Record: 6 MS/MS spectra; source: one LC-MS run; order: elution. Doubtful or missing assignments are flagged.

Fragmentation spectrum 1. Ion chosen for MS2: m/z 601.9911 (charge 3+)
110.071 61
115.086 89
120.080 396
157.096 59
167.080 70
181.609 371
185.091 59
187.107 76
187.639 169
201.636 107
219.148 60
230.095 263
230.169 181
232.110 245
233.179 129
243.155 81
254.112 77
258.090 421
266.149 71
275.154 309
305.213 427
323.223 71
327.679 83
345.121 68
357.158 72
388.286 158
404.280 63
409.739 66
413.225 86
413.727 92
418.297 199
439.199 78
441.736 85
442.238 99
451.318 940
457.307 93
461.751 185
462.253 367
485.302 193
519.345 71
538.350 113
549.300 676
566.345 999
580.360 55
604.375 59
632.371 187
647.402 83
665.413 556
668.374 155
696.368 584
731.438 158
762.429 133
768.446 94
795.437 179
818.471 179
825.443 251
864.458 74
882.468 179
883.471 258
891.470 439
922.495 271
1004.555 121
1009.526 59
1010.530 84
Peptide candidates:
- [+304.2071]-PM[+15.9949]FVSPC[+57.0215]VDK[+304.2071] (almost certain)
Modified residues: a TMTpro tag on the N-terminus, oxidation on M2, carbamidomethylation on C7 and a TMTpro tag on K10
Share of listed intensity explained: 63%
Cleavages seen: 8 of 9
Peak annotations:
* 120.080 = immonium F
* 157.096 = internal SP-CO
* 167.080 = internal SP-H2O
* 185.091 = internal SP
* 187.107 = internal VS
* 230.095 = internal PC[+57.0215]-CO
* 258.090 = internal PC[+57.0215]
* 305.213 = cleaved tag
* 345.121 = internal SPC[+57.0215]
* 357.158 = internal PC[+57.0215]V
* 413.225 = y4(2+)
* 413.727 = y4(2+) isotope
* 451.318 = y1
* 461.751 = y5(2+)
* 485.302 = b2-CH4SO
* 549.300 = b2
* 566.345 = y2
* 632.371 = b3-CH4SO
* 647.402 = y3-H2O
* 665.413 = y3
* 668.374 = a3
* 696.368 = b3
* 731.438 = b4-CH4SO
* 795.437 = b4
* 818.471 = b5-CH4SO
* 825.443 = y4
* 864.458 = b5-H2O
* 882.468 = b5
* 922.495 = y5
* 1009.526 = y6

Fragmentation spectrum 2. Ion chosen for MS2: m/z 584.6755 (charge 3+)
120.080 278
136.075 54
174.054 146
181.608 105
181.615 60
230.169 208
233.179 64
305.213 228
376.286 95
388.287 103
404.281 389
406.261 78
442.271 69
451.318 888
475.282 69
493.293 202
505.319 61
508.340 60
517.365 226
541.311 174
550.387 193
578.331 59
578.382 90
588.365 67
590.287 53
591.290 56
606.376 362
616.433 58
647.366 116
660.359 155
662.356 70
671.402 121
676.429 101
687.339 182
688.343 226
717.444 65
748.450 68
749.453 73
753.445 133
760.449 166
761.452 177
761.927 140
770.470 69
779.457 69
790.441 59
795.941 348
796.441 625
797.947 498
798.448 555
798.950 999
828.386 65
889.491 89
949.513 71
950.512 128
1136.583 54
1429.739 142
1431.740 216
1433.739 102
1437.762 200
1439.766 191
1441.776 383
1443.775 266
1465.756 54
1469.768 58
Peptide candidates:
- [+304.2071]-VLVLSQDYGK[+304.2071] plus a sodium ion in place of a proton (+21.982 Da), site not determined (highly likely)
Peak annotations:
* 136.075 = immonium Y
* 305.213 = cleaved tag
* 376.286 = a1
* 404.281 = b1
* 451.318 = y1
* 508.340 = y2
* 517.365 = b2
* 616.433 = b3
* 671.402 = y3
* 1136.583 = y7

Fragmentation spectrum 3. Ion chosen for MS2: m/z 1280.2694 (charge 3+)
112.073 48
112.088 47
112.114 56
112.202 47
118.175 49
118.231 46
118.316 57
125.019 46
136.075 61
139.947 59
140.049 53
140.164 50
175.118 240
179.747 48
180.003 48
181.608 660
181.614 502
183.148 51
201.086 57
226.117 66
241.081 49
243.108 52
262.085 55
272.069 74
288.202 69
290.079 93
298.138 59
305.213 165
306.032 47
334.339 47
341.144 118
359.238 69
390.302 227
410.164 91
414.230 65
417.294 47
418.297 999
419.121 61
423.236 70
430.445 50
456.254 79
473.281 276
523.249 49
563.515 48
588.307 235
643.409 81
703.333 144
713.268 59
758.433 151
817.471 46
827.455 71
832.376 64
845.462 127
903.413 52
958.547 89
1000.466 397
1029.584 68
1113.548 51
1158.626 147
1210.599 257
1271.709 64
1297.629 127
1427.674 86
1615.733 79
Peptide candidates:
- [+304.2071]-IPQDSIAEIYNQC[+57.0215]EEQGMESPLPAEDDNAIR with an M+2 precursor (almost certain)
Modified residues: a TMTpro tag on the N-terminus and carbamidomethylation on C13
Share of listed intensity explained: 65%
Cleavages seen: 20 of 30
Peak annotations:
* 136.075 = immonium Y
* 175.118 = y1
* 201.086 = internal AE
* 226.117 = internal PQ
* 243.108 = internal NQ
* 262.085 = internal C[+57.0215]E-CO
* 272.069 = internal C[+57.0215]E-H2O
* 288.202 = y2
* 290.079 = internal C[+57.0215]E
* 298.138 = internal PAE
* 305.213 = cleaved tag
* 341.144 = internal PQD
* 359.238 = y3
* 390.302 = a1
* 418.297 = b1
* 419.121 = internal C[+57.0215]EE
* 456.254 = y4-NH3
* 473.281 = y4
* 588.307 = y5
* 643.409 = b3
* 703.333 = y6
* 758.433 = b4
* 817.471 = a5
* 827.455 = b5-H2O
* 832.376 = y7
* 845.462 = b5
* 903.413 = y8
* 958.547 = b6
* 1000.466 = y9
* 1029.584 = b7
* 1113.548 = y10
* 1158.626 = b8
* 1210.599 = y11
* 1271.709 = b9
* 1297.629 = y12

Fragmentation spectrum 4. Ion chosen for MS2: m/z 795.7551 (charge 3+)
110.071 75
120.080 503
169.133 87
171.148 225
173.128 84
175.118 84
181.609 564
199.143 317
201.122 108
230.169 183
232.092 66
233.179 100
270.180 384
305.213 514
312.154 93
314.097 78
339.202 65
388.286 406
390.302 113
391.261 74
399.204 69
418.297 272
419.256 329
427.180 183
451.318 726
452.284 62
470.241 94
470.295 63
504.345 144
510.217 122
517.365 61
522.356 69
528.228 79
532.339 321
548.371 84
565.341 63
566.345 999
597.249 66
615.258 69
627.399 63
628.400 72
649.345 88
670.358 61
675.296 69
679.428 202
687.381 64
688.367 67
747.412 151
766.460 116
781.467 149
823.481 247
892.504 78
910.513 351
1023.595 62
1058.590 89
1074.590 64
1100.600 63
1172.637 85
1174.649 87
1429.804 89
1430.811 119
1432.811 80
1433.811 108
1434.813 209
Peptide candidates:
- VVALSMSPVDDTFISGSLDK[+304.2071] (almost certain)
Modified residues: a TMTpro tag on K20
Share of listed intensity explained: 52%
Cleavages seen: 11 of 19
Peak annotations:
* 120.080 = immonium F
* 171.148 = a2
* 173.128 = internal LS-CO
* 199.143 = b2
* 201.122 = internal LS
* 232.092 = internal SGS
* 270.180 = b3
* 305.213 = cleaved tag
* 312.154 = internal PVD
* 427.180 = internal PVDD
* 451.318 = y1
* 452.284 = b5-H2O
* 470.295 = b5
* 528.228 = internal PVDDT
* 566.345 = y2
* 670.358 = b7-H2O
* 675.296 = internal PVDDTF
* 679.428 = y3
* 688.367 = b7
* 766.460 = y4
* 823.481 = y5
* 892.504 = y6-H2O
* 910.513 = y6
* 1023.595 = y7

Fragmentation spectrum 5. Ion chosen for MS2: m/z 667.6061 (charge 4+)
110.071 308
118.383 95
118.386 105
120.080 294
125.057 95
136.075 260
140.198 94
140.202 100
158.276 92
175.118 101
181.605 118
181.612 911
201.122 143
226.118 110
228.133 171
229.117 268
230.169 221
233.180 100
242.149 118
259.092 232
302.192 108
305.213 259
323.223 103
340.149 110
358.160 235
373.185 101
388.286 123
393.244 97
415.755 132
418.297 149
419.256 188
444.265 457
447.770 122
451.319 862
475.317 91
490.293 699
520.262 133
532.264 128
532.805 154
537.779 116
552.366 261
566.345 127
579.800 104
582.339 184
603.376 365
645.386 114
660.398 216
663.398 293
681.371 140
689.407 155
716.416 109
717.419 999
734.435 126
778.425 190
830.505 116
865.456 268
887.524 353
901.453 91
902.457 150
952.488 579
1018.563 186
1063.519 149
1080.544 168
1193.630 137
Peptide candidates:
- [+304.2071]-NALNIGMVEEVLQSSDE[-18.0106]TK[+304.2071] (more likely than not)
- [+304.2071]-NALNIGMVEEVLQSSDET[-18.0106]K[+304.2071] (less likely)
Localization is not certain.
Peak annotations (first sequence):
* 201.122 = internal VE-CO
* 228.133 = internal LN
* 229.117 = internal VE
* 242.149 = internal LQ
* 259.092 = internal EE
* 305.213 = cleaved tag
* 340.149 = internal VEE-H2O
* 358.160 = internal VEE
* 419.256 = b1
* 451.319 = y1
* 490.293 = b2
* 532.264 = y7-NH3(2+)
* 552.366 = y2
* 603.376 = b3
* 645.386 = y3-H2O
* 663.398 = y3
* 717.419 = b4
* 778.425 = y4
* 830.505 = b5
* 865.456 = y5
* 887.524 = b6
* 952.488 = y6
* 1018.563 = b7
* 1063.519 = y7-NH3
* 1080.544 = y7
* 1193.630 = y8

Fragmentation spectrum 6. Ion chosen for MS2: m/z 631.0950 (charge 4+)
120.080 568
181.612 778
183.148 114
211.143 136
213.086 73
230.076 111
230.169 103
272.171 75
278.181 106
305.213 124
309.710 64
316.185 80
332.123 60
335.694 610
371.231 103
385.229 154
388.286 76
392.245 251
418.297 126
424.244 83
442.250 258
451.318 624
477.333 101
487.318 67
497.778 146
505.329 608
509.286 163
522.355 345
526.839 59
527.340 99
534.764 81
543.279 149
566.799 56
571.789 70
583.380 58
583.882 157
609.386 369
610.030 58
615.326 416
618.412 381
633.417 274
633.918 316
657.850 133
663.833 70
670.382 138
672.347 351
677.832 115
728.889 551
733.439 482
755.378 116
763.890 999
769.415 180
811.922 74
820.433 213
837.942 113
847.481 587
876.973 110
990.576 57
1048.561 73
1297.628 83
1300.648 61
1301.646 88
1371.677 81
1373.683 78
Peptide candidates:
- [+304.2071]-SLIDNFALNPDILC[+57.0215]SAK[+304.2071] + a sodium ion in place of a proton (+21.982 Da) (site open) (highly likely)
Peak annotations:
* 120.080 = immonium F
* 230.076 = internal DN
* 305.213 = cleaved tag
* 392.245 = b1
* 451.318 = y1
* 477.333 = a2
* 487.318 = b2-H2O
* 505.329 = b2
* 522.355 = y2
* 566.799 = y7(2+)
* 609.386 = y3
* 615.326 = y8(2+)
* 618.412 = b3
* 663.833 = y9-NH3(2+)
* 672.347 = y9(2+)
* 728.889 = y10(2+)
* 733.439 = b4
* 769.415 = y4
* 837.942 = y12(2+)
* 847.481 = b5
* 1048.561 = b7-NH3

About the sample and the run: The sample was taken from Homo sapiens. Recorded for this sample: material: Merkel cell carcinoma cells. Peptides were generated by digestion with trypsin. MS/MS on Orbitrap Eclipse, fragmentation by HCD.